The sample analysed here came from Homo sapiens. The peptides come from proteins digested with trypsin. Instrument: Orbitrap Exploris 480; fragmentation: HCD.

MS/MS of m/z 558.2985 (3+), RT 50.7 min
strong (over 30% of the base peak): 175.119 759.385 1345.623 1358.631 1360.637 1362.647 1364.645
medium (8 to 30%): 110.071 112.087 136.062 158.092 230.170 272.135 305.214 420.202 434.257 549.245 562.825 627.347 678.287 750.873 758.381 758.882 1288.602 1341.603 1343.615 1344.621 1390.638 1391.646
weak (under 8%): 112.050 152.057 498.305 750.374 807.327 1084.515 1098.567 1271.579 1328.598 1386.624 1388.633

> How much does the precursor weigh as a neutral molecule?
1671.874 Da, found by subtracting 1.00728 from the m/z and multiplying the difference by 3.

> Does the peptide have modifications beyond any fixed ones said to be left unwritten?
Modified: yes (a TMTpro tag on the N-terminus and a TMTpro tag on K2).

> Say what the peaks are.
m/z 175.119: y1 +R
m/z 420.202: y3 +MN
m/z 549.245: y4 +E
m/z 678.287: y5 +E
m/z 807.327: y6 +E
m/z 434.257: b1 +(tmtpro)-E
m/z 498.305: b3++ +K(tmtpro)E
m/z 562.825: b4++ +E
m/z 627.347: b5++ +E
m/z 158.092: y1-NH3
m/z 272.135: y2-NH3
m/z 112.087: R-NH3 immonium
m/z 305.214: intact tag

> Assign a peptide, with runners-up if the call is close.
{"(tmtpro)-EK(tmtpro)EEEMNR": 0.99}

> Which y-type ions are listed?
y1, y3, y4, y5 and y6.

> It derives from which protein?
WD repeat-containing protein 70 (WDR70, Q9NW82), residues 62 to 69.

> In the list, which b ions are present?
b1, b3, b4 and b5.